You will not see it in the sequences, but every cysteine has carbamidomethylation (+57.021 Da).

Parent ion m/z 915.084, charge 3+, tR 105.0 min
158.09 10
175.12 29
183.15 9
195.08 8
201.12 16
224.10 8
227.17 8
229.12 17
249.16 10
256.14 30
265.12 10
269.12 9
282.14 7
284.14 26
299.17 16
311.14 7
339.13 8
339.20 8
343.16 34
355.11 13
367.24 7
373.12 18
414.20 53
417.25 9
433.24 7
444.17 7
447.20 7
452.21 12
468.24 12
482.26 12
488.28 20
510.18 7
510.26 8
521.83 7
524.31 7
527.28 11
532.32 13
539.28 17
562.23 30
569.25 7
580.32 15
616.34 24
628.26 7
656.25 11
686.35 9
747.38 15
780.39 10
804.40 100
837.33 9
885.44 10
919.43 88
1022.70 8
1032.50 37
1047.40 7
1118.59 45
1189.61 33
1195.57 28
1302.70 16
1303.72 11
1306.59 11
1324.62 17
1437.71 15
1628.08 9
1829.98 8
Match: ETCPWYDGPSLLEYLDGMQALER - confident
Elemental formula: C121H179N29O40S2 | Share of listed intensity explained: 51% | Bond coverage: 12 of 22 | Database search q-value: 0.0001 | Species: Madurella mycetomatis
Fragment matches:
ion	m/z
y7	804.40
y8	919.43
y9	1032.50
internal-PW-CO	256.14
internal-PWYD	562.23
y1	175.12
y10	1195.57
internal-PW	284.14
y5	616.34
y4	488.28
b3-H2O	373.12
y11	1324.62
internal-SL	201.12
y6	747.38
y12	1437.71
b5-H2O	656.25
y11-H2O	1306.59
y1-NH3	158.09
y3	417.25
b6	837.33
internal-LL	227.17
internal-CPW	444.17
internal-PWY	447.20
Probably mixed in: DLNALLAPIQEAFQASK (2+, m/z 914.99): b2 229.12, b3 343.16, b4 414.20, y4 433.24, b5 527.28, y7 780.39, y10 1118.59

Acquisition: This one is from Madurella mycetomatis. Sample details: strain: MM55; material: mycelia; treatment: iron limitation; time: 7 days; medium: iron-deplete yeast nitrogen base with glucose and glutamine, pH 6.5; extract: SDS lysate, FASP tryptic digest. The proteins underwent trypsin digestion. Precursors were fragmented using HCD; instrument: Q Exactive.